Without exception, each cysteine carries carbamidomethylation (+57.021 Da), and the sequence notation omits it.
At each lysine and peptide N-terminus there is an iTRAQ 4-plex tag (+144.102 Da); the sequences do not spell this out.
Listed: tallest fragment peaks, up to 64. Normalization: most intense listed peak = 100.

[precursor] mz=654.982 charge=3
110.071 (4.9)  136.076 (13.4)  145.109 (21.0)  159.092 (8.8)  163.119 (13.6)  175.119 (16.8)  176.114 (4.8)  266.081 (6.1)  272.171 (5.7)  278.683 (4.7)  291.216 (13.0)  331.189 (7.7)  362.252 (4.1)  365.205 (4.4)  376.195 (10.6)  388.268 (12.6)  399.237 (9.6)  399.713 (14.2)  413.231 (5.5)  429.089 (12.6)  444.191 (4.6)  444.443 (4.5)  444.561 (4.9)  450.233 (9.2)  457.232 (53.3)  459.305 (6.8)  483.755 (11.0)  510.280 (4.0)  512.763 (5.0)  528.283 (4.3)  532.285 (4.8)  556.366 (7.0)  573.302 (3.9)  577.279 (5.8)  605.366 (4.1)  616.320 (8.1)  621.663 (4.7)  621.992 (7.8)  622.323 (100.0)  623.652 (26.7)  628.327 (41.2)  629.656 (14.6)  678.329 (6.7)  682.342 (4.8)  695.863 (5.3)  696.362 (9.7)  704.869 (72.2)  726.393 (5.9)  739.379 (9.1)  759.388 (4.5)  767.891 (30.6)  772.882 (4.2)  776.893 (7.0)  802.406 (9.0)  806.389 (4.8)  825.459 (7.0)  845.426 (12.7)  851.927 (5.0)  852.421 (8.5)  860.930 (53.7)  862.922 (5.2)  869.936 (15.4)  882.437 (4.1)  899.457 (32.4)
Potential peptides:
  WGS(ph)PQQRPPISENSR 0.99
PTMs: phosphorylation on S3; Share of listed intensity explained: 51%; Cleavages seen: 7 of 14; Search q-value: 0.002; Species: Homo sapiens; Measured neutral mass: 1961.924 Da
Fragment ions:
145.109	cleaved tag
159.092	immonium W
175.119	y1
331.189	b1
376.195	y3
413.231	int(QQR)
450.233	y8²⁺
457.232	b3-H3PO4
483.755	b7-H3PO4²⁺
510.280	int(PQQR)
528.283	y9²⁺
532.285	b8-H3PO4²⁺
622.323	precursor-H3PO4³⁺
682.342	b5-H3PO4
695.863	y12-H2O²⁺
696.362	y12-NH3²⁺
704.869	y12²⁺
739.379	y13-H3PO4²⁺
767.891	y14-H3PO4²⁺
802.406	y7
882.437	y8-NH3
899.457	y8

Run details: Material from Homo sapiens was analysed. The sample: strain: HCT116; material: cells; extract: IMAC phosphopeptide enrichment; itraq mix: metastatic clone (116, 117) and non-metastatic parent clone (114, 115). The proteins had been digested by trypsin. The peptides were measured on LTQ Orbitrap Velos.